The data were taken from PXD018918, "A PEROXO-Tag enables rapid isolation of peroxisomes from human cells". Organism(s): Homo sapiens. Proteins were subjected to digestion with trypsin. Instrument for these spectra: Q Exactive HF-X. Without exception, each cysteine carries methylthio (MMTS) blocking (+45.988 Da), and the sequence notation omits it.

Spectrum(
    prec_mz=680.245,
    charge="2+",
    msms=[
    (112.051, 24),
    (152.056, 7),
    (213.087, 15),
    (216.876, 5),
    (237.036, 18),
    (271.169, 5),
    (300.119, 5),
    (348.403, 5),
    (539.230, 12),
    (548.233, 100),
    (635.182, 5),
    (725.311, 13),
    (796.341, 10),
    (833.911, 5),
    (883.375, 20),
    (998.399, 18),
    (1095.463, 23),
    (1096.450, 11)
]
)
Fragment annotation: 725.31 (y(5)); 796.34 (y(6) +A); 883.38 (y(7) +S); 998.40 (y(8) +D); 1095.46 (y(9) +P); 548.23 (y(9)²⁺); 635.18 (b(6)); 539.23 (y(9)-H2O²⁺); 237.04 (a(2)); 213.09 (int(PD)); 300.12 (int(PDS))
Peptide matches:
1. DCPDSAEEYER [99%]
Mods: only the fixed ones
Chemical formula: C53H78N14O24S2
Monoisotopic mass: 1358.4755 Da
Explained intensity: 80%
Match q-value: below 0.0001
Protein match: Cytoplasmic FMR1-interacting protein 1 (CYFIP1, Q7L576)
Residues: 427-437
Protein's organism: Homo sapiens
Order not fixed by the main ion series: D1-C2, E7-R11